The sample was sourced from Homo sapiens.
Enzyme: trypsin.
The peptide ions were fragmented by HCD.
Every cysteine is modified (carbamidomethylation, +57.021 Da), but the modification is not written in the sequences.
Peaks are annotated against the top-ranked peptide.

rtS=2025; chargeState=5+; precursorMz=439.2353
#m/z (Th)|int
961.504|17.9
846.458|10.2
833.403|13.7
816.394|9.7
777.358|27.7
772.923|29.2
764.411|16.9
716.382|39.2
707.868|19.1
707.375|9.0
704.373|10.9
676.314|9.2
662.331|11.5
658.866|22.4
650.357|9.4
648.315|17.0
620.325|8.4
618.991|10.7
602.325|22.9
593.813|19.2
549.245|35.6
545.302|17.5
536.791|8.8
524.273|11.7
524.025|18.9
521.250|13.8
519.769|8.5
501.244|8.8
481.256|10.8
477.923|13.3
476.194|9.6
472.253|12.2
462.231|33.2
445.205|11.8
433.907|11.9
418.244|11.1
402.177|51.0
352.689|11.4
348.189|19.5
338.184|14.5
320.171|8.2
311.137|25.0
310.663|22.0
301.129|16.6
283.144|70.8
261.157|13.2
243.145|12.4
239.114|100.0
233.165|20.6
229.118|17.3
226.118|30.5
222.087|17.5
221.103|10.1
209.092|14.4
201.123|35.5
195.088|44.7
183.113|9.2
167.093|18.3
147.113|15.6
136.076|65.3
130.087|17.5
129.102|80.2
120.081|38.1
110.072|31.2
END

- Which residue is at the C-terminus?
  K = lysine.

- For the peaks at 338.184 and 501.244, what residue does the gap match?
  The two peaks differ by 163.060; this matches tyrosine (Y), residue mass 163.063.

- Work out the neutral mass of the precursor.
  Take the m/z, subtract 1.00728, multiply what remains by 5, and you get 2191.140 Da.

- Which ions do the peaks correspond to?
  147.11 y1; 261.16 y2; 348.19 y3; 462.23 y4; 704.37 y6; 352.69 y6 2+; 833.40 y7; 961.50 y8; 481.26 y8 2+; 545.30 y9 2+; 602.33 y10 2+; 658.87 y11 2+; 716.38 y12 2+; 477.92 y12 3+; 772.92 y13 2+; 846.46 y14 2+; 618.99 y15 3+; 201.12 b2; 338.18 b3; 501.24 b4; 648.32 b5; 129.10 y1-H2O; 130.09 y1-NH3; 243.15 y2-H2O; 445.21 y4-NH3; 816.39 y7-NH3; 472.25 y8-H2O 2+; 536.79 y9-NH3 2+; 593.81 y10-NH3 2+; 650.36 y11-NH3 2+; 707.38 y12-H2O 2+; 707.87 y12-NH3 2+; 764.41 y13-NH3 2+; 183.11 b2-H2O; 320.17 b3-H2O; 221.10 internal-TH-H2O; 229.12 internal-ID; 239.11 internal-TH; 283.14 internal-YF-CO; 301.13 internal-HY; 311.14 internal-YF; 402.18 internal-THY; 549.25 internal-THYF; 110.07 imm H; 120.08 imm F; 136.08 imm Y

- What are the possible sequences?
  * VTHYFIDLNKKENKNSNK (firm)

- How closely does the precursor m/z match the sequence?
  Calculated m/z: 439.2350; error: +0.7 ppm.